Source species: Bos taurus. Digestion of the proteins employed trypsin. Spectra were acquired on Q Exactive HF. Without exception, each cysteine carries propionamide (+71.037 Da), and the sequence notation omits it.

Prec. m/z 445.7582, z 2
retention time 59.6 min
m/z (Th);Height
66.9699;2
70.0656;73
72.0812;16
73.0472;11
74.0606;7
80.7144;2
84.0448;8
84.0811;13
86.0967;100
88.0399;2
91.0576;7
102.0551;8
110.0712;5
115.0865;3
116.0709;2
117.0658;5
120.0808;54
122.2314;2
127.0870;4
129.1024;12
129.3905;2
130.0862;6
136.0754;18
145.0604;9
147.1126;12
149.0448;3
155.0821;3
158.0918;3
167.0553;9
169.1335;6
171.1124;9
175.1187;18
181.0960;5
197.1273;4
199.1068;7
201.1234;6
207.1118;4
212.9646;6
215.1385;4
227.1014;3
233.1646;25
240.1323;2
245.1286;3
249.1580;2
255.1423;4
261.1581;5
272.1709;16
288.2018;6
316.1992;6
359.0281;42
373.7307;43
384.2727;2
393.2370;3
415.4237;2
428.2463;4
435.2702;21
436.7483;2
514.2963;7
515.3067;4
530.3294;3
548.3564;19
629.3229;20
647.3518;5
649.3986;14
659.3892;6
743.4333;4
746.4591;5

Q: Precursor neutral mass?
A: Subtract 1.00728 from the m/z and multiply the result by 2: 889.502 Da.

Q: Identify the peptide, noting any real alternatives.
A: SGPTLFLR
How sure: 0.99

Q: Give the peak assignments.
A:
m/z 175.1187: y1
m/z 288.2018: y2
m/z 435.2702: y3
m/z 548.3564: y4
m/z 649.3986: y5
m/z 746.4591: y6
m/z 373.7307: y6 2+
m/z 145.0604: b2
m/z 158.0918: y1-NH3
m/z 316.1992: y5-H2O 2+
m/z 393.2370: y7-H2O 2+
m/z 117.0658: a2
m/z 436.7483: parent-H2O 2+
m/z 127.0870: internal GP-CO
m/z 155.0821: internal GP
m/z 171.1124: internal PT-CO
m/z 181.0960: internal PT-H2O
m/z 197.1273: internal TL-H2O
m/z 199.1068: internal PT
m/z 215.1385: internal TL
m/z 233.1646: internal LF-CO
m/z 261.1581: internal LF
m/z 70.0656: imm P
m/z 74.0606: imm T
m/z 86.0967: imm L/I
m/z 120.0808: imm F

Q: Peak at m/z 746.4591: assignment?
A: The m/z 746.4591 peak is y6, meaning the last 6 residues (PTLFLR), charge 1+.